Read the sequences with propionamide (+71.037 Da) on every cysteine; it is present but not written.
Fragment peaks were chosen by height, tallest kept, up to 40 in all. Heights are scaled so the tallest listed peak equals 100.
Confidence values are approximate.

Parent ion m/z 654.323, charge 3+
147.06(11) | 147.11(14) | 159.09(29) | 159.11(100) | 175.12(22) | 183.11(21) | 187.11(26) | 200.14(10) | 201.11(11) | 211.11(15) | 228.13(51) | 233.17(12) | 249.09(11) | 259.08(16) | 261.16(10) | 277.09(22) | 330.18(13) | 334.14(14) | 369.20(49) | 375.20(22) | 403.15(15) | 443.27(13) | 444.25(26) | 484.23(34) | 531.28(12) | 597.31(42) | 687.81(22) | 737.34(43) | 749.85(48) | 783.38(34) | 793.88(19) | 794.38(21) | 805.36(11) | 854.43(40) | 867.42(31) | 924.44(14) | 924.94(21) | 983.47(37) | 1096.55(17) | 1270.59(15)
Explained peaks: none made
Top candidate: no reliable match

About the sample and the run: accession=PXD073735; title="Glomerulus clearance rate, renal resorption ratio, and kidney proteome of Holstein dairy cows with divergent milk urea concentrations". The sample was taken from Bos taurus. Sample conditions: strain: German Holstein; material: kidney cortex and medulla; medium: total mixed ration, 15% crude protein. Cleaved with trypsin. The mass spectrometer used for acquisition was Q Exactive HF.